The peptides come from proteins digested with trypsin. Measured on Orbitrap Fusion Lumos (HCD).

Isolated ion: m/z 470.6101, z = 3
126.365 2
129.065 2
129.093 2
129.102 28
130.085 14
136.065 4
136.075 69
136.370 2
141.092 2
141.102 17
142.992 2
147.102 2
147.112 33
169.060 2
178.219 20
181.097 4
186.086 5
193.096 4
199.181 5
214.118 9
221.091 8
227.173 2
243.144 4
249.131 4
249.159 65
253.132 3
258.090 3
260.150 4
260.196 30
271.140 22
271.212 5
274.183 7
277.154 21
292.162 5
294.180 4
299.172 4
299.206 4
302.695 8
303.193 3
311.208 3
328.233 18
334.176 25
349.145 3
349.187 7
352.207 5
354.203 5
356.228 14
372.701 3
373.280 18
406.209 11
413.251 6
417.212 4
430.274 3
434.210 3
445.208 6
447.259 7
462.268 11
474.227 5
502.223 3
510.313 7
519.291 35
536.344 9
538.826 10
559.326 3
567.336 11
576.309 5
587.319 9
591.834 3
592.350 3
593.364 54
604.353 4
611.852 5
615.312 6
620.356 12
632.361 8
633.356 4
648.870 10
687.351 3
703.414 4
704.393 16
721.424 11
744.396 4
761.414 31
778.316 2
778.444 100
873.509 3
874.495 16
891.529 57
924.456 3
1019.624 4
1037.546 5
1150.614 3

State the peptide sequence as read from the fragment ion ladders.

Given a precursor m/z of 470.6101 and a charge of 3+, the neutral mass equals 1408.808 Da.

Reading the y ions from the C-terminus, with water plus a proton (19.018) as the start:
y1 147.112: +128.094 = K
y2 260.196: +113.084 = L/I
y3 373.280: +113.084 = L/I
y4 536.344: +163.064 = Y
y5 593.364: +57.020 = G
y6 721.424: +128.060 = Q
y7 778.444: +57.020 = G
y8 891.529: +113.085 = L/I
From the last y ion up to MH+: 518.29 = a gap (residues unknown)

Starting from a proton (1.007), the b series reads from the N-terminus:
b2 277.154: +276.147 = a gap that fits L/I + Y (order open)
b? 519.291: +242.137 = a gap that fits E + L/I, or K + N (order open)
b? 1037.546: +518.255 = a gap (residues unknown)
b? 1150.614: +113.068 = L/I
Between the last b ion and the whole peptide (MH+ - H2O): 241.19 = a gap that fits K + L/I (order open)

Result: [276.147 Da][242.137 Da]LGQGYLLK, incomplete where a mass is shown. L = Leu or Ile.

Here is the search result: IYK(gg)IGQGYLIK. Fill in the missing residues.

276.147 Da is IY, whose residues add up to 276.147.
242.137 Da is K(gg), whose residues add up to 242.138.
Total: 1408.808 Da calculated, 1408.808 Da from the precursor.

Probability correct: 99%
Assigned peaks: y1 147.112; y2 260.196; y3 373.280; y4 536.344; y5 593.364; y6 721.424; y7 778.444; y8 891.529; y9(2+) 567.336; y10(2+) 648.870; b2 277.154; b3 519.291; b3(2+) 260.150; b8 1037.546; b9 1150.614; b10(2+) 632.361; y1-18 129.102; y1-17 130.085; y6-17 704.393; y7-17 761.414; a2 249.159; int(GQ) 186.086; int(GY-28) 193.096; int(LI-28) 199.181; int(GY) 221.091; int(LI) 227.173; int(IGQ) 299.172; int(K(gg)I-28) 328.233; int(GYL) 334.176; int(K(gg)I) 356.228; int(YK(gg)) 406.209; int(K(gg)IG) 413.251; int(GYLI) 447.259; int(YK(gg)IG) 576.309; immonium Y 136.075